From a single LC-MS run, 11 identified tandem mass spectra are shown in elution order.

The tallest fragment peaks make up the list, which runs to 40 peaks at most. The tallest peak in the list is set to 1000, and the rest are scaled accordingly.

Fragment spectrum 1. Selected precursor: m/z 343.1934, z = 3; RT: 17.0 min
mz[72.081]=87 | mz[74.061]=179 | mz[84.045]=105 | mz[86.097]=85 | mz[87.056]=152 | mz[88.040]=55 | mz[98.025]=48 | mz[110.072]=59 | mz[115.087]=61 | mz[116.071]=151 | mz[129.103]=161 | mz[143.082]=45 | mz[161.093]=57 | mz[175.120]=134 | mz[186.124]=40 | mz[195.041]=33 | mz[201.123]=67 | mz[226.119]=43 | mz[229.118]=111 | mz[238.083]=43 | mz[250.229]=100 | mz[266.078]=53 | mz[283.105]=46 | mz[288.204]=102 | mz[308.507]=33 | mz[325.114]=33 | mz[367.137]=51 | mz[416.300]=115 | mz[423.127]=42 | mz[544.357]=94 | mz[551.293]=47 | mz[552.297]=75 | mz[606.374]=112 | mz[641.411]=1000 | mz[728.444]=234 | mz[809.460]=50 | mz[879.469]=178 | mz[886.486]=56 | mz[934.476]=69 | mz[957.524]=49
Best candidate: NNASPQKLR
Probability: 0.99
Chemical formula: C42H74N16O14
Monoisotopic mass: 1026.5570 Da
Error: +1.3 ppm
Share of listed intensity explained: 50%
Backbone bonds with an ion: 6 of 8
Species: Homo sapiens
Order not shown by the fragments: N1-A3
Peak annotations: {"84.05": "imm. Q-NH3", "86.10": "imm. L/I", "87.06": "a1", "175.12": "y1", "226.12": "internal PQ", "283.11": "b3-NH3", "288.20": "y2", "416.30": "y3", "544.36": "y4", "641.41": "y5", "728.44": "y6"}

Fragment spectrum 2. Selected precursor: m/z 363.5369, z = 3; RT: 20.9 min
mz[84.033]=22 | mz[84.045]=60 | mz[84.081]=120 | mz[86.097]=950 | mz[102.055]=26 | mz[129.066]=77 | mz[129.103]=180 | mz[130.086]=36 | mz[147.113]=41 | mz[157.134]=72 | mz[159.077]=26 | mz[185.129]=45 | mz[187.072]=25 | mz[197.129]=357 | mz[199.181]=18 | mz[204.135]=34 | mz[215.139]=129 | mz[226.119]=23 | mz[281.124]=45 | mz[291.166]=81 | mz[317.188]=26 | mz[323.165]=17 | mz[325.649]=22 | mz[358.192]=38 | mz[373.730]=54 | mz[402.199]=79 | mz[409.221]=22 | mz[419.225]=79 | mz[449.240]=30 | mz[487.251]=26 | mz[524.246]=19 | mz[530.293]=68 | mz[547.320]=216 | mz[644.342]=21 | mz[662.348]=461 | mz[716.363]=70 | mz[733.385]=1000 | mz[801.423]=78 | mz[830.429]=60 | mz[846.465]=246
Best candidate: EIIADKQSGK
Probability: 0.99
Chemical formula: C46H81N13O17
Monoisotopic mass: 1087.5873 Da
Error: +1.4 ppm
Share of listed intensity explained: 82%
Backbone bonds with an ion: 8 of 9
Species: Homo sapiens
Order not shown by the fragments: E1-I2
Peak annotations: {"84.05": "imm. E-H2O", "84.08": "imm. K-NH3", "86.10": "imm. L/I", "102.06": "a1", "129.10": "y1-H2O", "130.09": "y1-NH3", "147.11": "y1", "157.13": "internal IA-CO", "159.08": "internal AD-CO", "185.13": "internal IA", "187.07": "internal AD", "204.14": "y2", "215.14": "a2", "291.17": "y3", "323.17": "y6-NH3++", "358.19": "y7-H2O++", "402.20": "y4-NH3", "419.23": "y4", "530.29": "y5-NH3", "547.32": "y5", "644.34": "y6-H2O", "662.35": "y6", "716.36": "y7-NH3", "733.39": "y7", "846.47": "y8"}

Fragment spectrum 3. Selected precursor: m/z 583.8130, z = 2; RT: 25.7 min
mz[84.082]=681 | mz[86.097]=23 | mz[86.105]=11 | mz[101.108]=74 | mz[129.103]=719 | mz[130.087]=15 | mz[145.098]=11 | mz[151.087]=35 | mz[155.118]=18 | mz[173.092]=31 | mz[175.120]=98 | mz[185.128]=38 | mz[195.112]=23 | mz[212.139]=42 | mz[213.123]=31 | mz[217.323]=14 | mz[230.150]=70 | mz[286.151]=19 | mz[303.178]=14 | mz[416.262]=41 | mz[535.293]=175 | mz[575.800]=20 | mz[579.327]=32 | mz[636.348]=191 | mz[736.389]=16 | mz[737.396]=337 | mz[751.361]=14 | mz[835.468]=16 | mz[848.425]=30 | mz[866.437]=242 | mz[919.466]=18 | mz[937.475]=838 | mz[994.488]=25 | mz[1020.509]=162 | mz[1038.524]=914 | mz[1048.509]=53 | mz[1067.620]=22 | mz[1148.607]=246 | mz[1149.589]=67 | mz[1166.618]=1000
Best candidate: KTAETGYIQR
Probability: 0.99
Chemical formula: C50H83N15O17
Monoisotopic mass: 1165.6091 Da
Error: +2.0 ppm
Share of listed intensity explained: 76%
Backbone bonds with an ion: 9 of 9
Species: Homo sapiens
Order not shown by the fragments: none
Peak annotations: {"84.08": "imm. K-NH3", "86.10": "imm. L/I", "101.11": "a1", "145.10": "internal TA-CO", "173.09": "internal TA", "175.12": "y1", "212.14": "b2-H2O", "213.12": "b2-NH3", "230.15": "b2", "286.15": "y2-NH3", "303.18": "y2", "416.26": "y3", "579.33": "y4", "636.35": "y5", "737.40": "y6", "751.36": "b7", "848.43": "y7-H2O", "866.44": "y7", "919.47": "y8-H2O", "937.48": "y8", "1020.51": "y9-H2O", "1038.52": "y9", "1166.62": "precursor"}

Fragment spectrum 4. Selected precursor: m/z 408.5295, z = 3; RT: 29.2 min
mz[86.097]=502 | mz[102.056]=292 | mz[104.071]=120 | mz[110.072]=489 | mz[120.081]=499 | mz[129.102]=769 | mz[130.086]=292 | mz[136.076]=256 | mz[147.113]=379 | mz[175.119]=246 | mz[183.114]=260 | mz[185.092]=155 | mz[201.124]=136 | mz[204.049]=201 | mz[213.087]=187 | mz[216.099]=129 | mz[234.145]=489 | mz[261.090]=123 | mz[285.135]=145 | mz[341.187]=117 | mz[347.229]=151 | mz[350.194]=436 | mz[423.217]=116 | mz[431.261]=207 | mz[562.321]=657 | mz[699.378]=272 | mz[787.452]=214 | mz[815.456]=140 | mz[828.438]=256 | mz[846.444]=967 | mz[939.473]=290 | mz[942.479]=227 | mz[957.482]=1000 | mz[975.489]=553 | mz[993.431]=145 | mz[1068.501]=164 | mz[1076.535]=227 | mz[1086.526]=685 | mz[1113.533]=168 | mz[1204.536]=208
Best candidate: M[Oxidation]TEFHSQISK
Probability: 0.99
Chemical formula: C52H82N14O18S
Monoisotopic mass: 1222.5652 Da
Error: +1.2 ppm
Share of listed intensity explained: 71%
Backbone bonds with an ion: 8 of 9
Species: Homo sapiens
Order not shown by the fragments: S6-Q7
Peak annotations: {"86.10": "imm. L/I", "102.06": "imm. E", "110.07": "imm. H", "120.08": "imm. F", "129.10": "y1-H2O", "130.09": "y1-NH3", "147.11": "y1", "183.11": "internal IS-H2O", "185.09": "b2-CH4SO", "201.12": "internal IS", "216.10": "internal SQ", "234.15": "y2", "285.14": "internal FH", "341.19": "y6-H2O++", "347.23": "y3", "350.19": "y6++", "562.32": "y5", "699.38": "y6", "828.44": "y7-H2O", "846.44": "y7", "957.48": "y8-H2O", "975.49": "y8", "1076.54": "y9"}

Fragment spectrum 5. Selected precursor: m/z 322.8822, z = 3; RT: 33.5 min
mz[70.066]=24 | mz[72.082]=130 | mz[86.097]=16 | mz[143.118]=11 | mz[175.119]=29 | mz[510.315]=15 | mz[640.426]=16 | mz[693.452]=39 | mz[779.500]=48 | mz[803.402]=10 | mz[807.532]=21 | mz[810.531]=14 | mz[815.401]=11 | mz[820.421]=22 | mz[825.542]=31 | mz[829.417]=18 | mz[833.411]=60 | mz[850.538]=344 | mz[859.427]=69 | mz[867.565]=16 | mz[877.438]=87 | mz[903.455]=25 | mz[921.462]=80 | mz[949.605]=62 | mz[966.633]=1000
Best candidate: VARIPRVR
Probability: 0.99
Chemical formula: C42H79N17O9
Monoisotopic mass: 965.6247 Da
Error: +0.1 ppm
Share of listed intensity explained: 77%
Backbone bonds with an ion: 4 of 7
Species: Homo sapiens
Order not shown by the fragments: A2-R3, I4-R6
Peak annotations: {"70.07": "imm. P", "72.08": "imm. V", "86.10": "imm. L/I", "143.12": "a2", "175.12": "y1", "510.32": "y4-NH3", "640.43": "y5", "693.45": "b6", "779.50": "y6-NH3", "850.54": "y7-NH3", "867.57": "y7", "966.63": "precursor"}

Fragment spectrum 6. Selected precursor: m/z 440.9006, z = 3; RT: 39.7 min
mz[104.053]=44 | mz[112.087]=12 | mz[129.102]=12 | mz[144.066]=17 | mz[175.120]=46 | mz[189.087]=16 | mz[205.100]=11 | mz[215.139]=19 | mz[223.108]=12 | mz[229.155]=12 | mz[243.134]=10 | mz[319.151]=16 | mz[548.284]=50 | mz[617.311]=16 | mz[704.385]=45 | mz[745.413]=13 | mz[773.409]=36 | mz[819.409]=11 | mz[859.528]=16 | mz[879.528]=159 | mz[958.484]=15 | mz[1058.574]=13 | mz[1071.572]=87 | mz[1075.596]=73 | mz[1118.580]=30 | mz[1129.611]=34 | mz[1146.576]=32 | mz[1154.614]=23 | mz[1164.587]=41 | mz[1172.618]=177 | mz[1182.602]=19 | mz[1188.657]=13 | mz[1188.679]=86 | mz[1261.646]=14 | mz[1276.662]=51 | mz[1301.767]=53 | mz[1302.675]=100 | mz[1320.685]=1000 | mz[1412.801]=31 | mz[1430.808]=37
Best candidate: MTIRDRPFER
Probability: 0.90
Chemical formula: C56H93N19O16S
Monoisotopic mass: 1319.6768 Da
Error: +2.4 ppm
Share of listed intensity explained: 65%
Backbone bonds with an ion: 4 of 9
Species: Homo sapiens
Order not shown by the fragments: M1-R4, P7-E9
Peak annotations: {"104.05": "imm. M", "112.09": "imm. R-NH3", "175.12": "y1", "205.10": "a2", "243.13": "b4-NH3++", "548.28": "y4", "617.31": "b5", "704.39": "y5", "745.41": "a6", "773.41": "b6", "819.41": "y6", "958.48": "y7-NH3", "1071.57": "y8-NH3", "1118.58": "a9", "1146.58": "b9", "1172.62": "y9-NH3", "1320.69": "precursor"}

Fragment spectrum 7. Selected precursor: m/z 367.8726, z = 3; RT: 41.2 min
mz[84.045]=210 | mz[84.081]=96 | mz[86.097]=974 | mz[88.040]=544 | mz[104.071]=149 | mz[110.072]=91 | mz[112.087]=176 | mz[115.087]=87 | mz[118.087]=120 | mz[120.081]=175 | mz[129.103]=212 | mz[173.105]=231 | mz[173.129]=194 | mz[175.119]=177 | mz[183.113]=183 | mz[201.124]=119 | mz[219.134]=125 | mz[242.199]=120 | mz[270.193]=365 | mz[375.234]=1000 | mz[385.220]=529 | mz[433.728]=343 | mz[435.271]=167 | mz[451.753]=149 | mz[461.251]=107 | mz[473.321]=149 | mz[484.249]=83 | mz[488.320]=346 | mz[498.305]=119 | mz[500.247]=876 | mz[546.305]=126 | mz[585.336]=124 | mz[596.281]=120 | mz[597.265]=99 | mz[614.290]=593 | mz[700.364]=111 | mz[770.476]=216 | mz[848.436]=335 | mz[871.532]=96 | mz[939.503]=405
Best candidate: RLDDNIRTV
Probability: 0.99
Chemical formula: C45H80N16O16
Monoisotopic mass: 1100.5938 Da
Error: +1.9 ppm
Share of listed intensity explained: 65%
Backbone bonds with an ion: 7 of 8
Species: Homo sapiens
Order not shown by the fragments: R1-L2
Peak annotations: {"86.10": "imm. L/I", "88.04": "imm. D", "112.09": "imm. R-NH3", "118.09": "y1", "201.12": "y2-H2O", "219.13": "y2", "242.20": "a2", "270.19": "b2", "375.23": "y3", "385.22": "b3", "433.73": "b7-NH3++", "484.25": "b8-NH3++", "488.32": "y4", "500.25": "b4", "585.34": "y5-NH3", "596.28": "b5-H2O", "597.27": "b5-NH3", "614.29": "b5", "700.36": "y6-NH3"}

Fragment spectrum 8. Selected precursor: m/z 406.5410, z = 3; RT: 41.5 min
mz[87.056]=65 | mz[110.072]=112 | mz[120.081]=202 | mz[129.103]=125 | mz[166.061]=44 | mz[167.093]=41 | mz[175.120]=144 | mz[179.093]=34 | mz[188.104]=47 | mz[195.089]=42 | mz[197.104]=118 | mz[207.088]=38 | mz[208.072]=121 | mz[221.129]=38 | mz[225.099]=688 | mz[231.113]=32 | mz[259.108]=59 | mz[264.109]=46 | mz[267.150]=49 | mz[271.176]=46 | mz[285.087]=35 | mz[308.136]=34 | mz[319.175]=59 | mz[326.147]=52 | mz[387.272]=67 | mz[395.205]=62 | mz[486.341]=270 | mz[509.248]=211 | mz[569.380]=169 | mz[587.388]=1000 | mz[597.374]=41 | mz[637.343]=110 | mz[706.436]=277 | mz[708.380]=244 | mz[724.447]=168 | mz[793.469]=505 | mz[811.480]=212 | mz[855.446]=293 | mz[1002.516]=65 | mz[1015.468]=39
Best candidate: NTFFAKNGYR
Probability: 0.99
Chemical formula: C56H80N16O15
Monoisotopic mass: 1216.5989 Da
Error: +1.9 ppm
Share of listed intensity explained: 25%
Backbone bonds with an ion: 7 of 9
Species: Homo sapiens
Order not shown by the fragments: N1-T2, G8-Y9
Peak annotations: {"87.06": "a1", "120.08": "imm. F", "175.12": "y1", "188.10": "a2", "319.18": "y5++", "395.21": "y3", "509.25": "y4", "637.34": "y5", "708.38": "y6", "855.45": "y7", "1002.52": "y8"}

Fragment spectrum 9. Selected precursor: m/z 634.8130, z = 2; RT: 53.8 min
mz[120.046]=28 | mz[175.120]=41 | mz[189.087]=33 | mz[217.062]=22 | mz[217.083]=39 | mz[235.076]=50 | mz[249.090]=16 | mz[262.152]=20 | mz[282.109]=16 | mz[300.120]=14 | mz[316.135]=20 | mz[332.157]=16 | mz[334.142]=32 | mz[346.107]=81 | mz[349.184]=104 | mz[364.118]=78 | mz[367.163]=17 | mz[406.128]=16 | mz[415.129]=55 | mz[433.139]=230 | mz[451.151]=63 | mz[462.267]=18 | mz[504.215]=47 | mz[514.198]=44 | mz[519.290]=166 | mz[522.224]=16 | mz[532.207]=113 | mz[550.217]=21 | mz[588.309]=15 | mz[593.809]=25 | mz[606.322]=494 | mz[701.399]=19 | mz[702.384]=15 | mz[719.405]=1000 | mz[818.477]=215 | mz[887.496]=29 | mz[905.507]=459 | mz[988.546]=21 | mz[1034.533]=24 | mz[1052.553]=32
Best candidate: DTM[Oxidation]SVISGISSR
Probability: 0.99
Chemical formula: C50H89N15O21S
Monoisotopic mass: 1267.6078 Da
Error: +2.9 ppm
Share of listed intensity explained: 93%
Backbone bonds with an ion: 10 of 11
Species: Homo sapiens
Order not shown by the fragments: D1-T2
Peak annotations: {"175.12": "y1", "189.09": "a2", "217.06": "internal M[Oxidation]S-H2O", "217.08": "b2", "235.08": "internal M[Oxidation]S", "249.09": "internal TM[Oxidation]", "262.15": "y2", "300.12": "b3-CH4SO", "316.14": "internal M[Oxidation]SV-H2O", "332.16": "y3-NH3", "334.14": "internal M[Oxidation]SV", "346.11": "b3-H2O", "349.18": "y3", "364.12": "b3", "433.14": "b4-H2O", "451.15": "b4", "462.27": "y4", "519.29": "y5", "522.22": "a5", "532.21": "b5-H2O", "550.22": "b5", "588.31": "y6-H2O", "606.32": "y6", "701.40": "y7-H2O", "702.38": "y7-NH3", "719.41": "y7", "818.48": "y8", "887.50": "y9-H2O", "905.51": "y9", "988.55": "y10-CH4SO", "1034.53": "y10-H2O"}

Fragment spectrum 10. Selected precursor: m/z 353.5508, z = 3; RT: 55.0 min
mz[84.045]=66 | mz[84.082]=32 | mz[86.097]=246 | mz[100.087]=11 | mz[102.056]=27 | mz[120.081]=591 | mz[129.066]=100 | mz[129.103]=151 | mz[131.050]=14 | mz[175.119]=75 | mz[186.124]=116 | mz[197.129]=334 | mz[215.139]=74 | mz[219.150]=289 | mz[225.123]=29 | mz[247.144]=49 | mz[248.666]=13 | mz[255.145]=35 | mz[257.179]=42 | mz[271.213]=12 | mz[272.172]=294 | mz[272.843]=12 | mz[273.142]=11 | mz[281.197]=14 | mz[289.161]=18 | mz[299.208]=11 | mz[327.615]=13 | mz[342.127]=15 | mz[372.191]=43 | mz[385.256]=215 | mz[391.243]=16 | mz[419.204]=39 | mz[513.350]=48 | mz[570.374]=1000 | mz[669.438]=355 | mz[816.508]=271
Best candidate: EIFVGKIPR
Probability: 0.99
Chemical formula: C50H83N13O12
Monoisotopic mass: 1057.6284 Da
Error: +2.0 ppm
Share of listed intensity explained: 84%
Backbone bonds with an ion: 7 of 8
Species: Homo sapiens
Order not shown by the fragments: E1-I2
Peak annotations: {"84.05": "imm. E-H2O", "84.08": "imm. K-NH3", "86.10": "imm. L/I", "102.06": "a1", "120.08": "imm. F", "175.12": "y1", "186.12": "internal GK", "215.14": "a2", "219.15": "internal FV-CO", "225.12": "b2-H2O", "247.14": "internal FV", "248.67": "y4-NH3++", "255.15": "y2-NH3", "257.18": "y4++", "272.17": "y2", "272.84": "y7+++", "299.21": "internal GKI", "372.19": "b3-H2O", "385.26": "y3", "513.35": "y4", "570.37": "y5", "669.44": "y6", "816.51": "y7"}

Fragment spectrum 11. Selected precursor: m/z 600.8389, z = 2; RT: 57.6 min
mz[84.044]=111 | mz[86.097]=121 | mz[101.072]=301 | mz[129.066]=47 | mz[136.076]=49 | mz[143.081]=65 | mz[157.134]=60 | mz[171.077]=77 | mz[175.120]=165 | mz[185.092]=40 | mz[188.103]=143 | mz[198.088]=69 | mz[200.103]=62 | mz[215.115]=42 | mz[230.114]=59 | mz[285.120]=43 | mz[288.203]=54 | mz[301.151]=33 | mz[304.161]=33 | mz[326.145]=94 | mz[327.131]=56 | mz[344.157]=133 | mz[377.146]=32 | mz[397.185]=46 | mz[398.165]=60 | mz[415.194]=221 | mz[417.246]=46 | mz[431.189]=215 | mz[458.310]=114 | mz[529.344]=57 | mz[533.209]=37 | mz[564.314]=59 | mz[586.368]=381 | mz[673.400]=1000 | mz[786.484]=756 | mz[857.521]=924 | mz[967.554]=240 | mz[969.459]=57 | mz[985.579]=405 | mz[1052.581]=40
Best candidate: NTQALSGAGILR
Probability: 0.99
Chemical formula: C50H89N17O17
Monoisotopic mass: 1199.6622 Da
Error: +0.8 ppm
Share of listed intensity explained: 83%
Backbone bonds with an ion: 9 of 11
Species: Homo sapiens
Order not shown by the fragments: N1-T2, G9-I10
Peak annotations: {"84.04": "imm. Q-NH3", "86.10": "imm. L/I", "101.07": "imm. Q", "129.07": "internal GA", "175.12": "y1", "188.10": "a2", "198.09": "b2-H2O", "200.10": "internal QA", "230.11": "internal TQ", "288.20": "y2", "301.15": "internal TQA", "326.15": "b3-H2O", "327.13": "b3-NH3", "344.16": "b3", "397.19": "b4-H2O", "398.17": "b4-NH3", "415.19": "b4", "458.31": "y4", "529.34": "y5", "586.37": "y6", "673.40": "y7", "786.48": "y8", "857.52": "y9", "985.58": "y10"}

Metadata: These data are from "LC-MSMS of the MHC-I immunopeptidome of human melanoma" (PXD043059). Sample origin: Homo sapiens. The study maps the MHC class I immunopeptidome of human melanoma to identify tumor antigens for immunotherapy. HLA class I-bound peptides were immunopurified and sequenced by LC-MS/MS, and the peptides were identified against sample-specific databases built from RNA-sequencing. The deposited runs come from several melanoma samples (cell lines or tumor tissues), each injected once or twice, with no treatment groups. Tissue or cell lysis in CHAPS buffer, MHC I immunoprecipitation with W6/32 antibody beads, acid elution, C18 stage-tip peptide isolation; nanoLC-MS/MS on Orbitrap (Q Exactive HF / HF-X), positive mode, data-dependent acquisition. Sample details: extract: MHC class I immunoprecipitated peptides. Protease: none.